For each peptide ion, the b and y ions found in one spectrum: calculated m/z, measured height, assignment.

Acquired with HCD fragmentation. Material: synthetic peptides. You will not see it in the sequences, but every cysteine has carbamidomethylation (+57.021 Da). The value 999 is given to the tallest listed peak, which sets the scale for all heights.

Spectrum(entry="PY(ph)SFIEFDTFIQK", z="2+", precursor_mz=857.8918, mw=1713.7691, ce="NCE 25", mz_values=[147.113,275.171,341.090,388.255,575.190,636.372,688.274,751.398,817.317,898.467,1027.510,1079.412,1140.594,1327.528,1374.694], intensity_values=[200,300,659,410,440,270,899,270,390,689,999,350,280,260,370], ann=["y(1)","y(2)","b(2)","y(3)","b(4)","y(5)","b(5)","y(6)","b(6)","y(7)","y(8)","b(8)","y(9)","b(10)","y(11)"])

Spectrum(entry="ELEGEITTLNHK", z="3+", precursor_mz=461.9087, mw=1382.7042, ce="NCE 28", mz_values=[147.113,243.134,256.153,284.172,306.677,357.201,372.177,398.215,413.743,429.198,478.264,506.775,511.299,558.241,571.296,612.346,627.838,713.394,826.478,955.521,1012.542], intensity_values=[70,120,10,140,90,310,10,220,330,50,80,679,290,40,350,649,20,999,220,20,30], ann=["y(1)","b(2)","y(4)++","y(2)","y(5)++","y(6)++","b(3)","y(3)","y(7)++","b(4)","y(8)++","y(9)++","y(4)","b(5)","y(10)++","y(5)","y(11)++","y(6)","y(7)","y(8)","y(9)"])

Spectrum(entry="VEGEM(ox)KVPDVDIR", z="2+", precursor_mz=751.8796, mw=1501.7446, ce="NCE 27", mz_values=[175.119,229.118,286.140,288.203,403.230,415.182,502.298,544.792,562.218,609.313,617.325,637.824,690.313,702.345,714.378,789.381,813.446,941.541,1001.461,1088.577,1215.556], intensity_values=[60,40,20,999,20,30,180,100,40,30,20,390,120,100,809,490,230,130,100,50,320], ann=["y(1)","b(2)","b(3)","y(2)","y(3)","b(4)","y(4)","y(9)++","b(5)","y(10)++","y(5)","y(11)++","b(6)","y(12)++","y(6)","b(7)","y(7)","y(8)","b(9)","y(9)","b(11)"])

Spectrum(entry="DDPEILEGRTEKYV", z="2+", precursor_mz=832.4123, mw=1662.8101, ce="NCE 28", mz_values=[231.061,281.150,328.114,409.245,457.157,570.241,604.338,639.335,668.859,683.325,692.341,717.385,773.873,774.899,795.436,812.367,852.457,981.500,1025.490,1094.584,1207.668,1255.580,1336.711,1383.675,1433.763], intensity_values=[20,140,60,60,340,190,70,20,20,80,30,999,280,80,30,30,200,220,40,320,100,50,20,30,10], ann=["b(2)","y(2)","b(3)","y(3)","b(4)","b(5)","y(10)++","y(5)","y(11)++","b(6)","b(12)++","y(12)++","b(13)++","y(13)++","y(6)","b(7)","y(7)","y(8)","b(9)","y(9)","y(10)","b(11)","y(11)","b(12)","y(12)"])